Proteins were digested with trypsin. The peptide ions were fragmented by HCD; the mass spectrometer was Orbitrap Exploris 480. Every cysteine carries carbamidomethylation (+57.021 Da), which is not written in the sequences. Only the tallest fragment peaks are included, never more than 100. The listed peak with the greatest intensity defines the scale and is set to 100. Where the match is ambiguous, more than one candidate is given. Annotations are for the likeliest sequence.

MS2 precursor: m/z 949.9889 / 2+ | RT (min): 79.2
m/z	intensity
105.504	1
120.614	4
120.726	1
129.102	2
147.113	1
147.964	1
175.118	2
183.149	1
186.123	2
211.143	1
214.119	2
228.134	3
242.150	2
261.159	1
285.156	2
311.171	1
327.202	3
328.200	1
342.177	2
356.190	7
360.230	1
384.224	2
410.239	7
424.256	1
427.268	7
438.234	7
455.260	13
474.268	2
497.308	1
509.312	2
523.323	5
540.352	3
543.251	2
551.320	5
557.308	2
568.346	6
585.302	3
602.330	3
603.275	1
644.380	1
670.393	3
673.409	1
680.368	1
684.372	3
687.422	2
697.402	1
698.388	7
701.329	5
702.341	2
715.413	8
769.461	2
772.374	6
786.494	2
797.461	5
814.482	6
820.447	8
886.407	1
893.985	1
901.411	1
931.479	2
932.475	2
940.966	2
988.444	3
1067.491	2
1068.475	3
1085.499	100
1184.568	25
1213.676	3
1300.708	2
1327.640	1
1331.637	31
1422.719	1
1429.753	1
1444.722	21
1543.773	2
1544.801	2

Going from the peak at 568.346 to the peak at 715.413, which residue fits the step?
Gap 147.067: phenylalanine (F), residue mass 147.068.

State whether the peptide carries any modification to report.
No modification to report.

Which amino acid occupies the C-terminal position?
R, arginine.

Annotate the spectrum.
y1 (175.118); y5 (701.329); y6 (772.374); y7 (901.411); y8 (988.444); y9 (1085.499); y9^2 (543.251); y10 (1184.568); y11 (1331.637); y12 (1444.722); y13 (1543.773); b3 (242.150); b4 (356.190); b5 (455.260); b6 (568.346); b7 (715.413); b8 (814.482); y9-18 (1067.491); y9-17 (1068.475); b5-17 (438.234); b6-17 (551.320); b7-18 (697.402); b7-17 (698.388); b8-17 (797.461); a4 (328.200); a5 (427.268); a6 (540.352); a7 (687.422); internal NV-28 (186.123); internal NV (214.119); internal LN (228.134); internal LF (261.159); internal GLN (285.156); internal LNV (327.202); internal VLF (360.230); internal GLNV (384.224); internal NVLF (474.268)

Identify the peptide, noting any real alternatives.
AGLNVLFVPSEAPYHER 99%

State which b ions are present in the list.
b3, b4, b5, b6, b7 and b8.

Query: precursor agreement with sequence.
Expected m/z 949.9916; deviation -2.8 ppm.

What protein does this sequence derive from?
Altronate oxidoreductase (uxaB, Q8A9J0, Bacteroides thetaiotaomicron), residues 263 to 279; it is shared, with other genes numbering 2.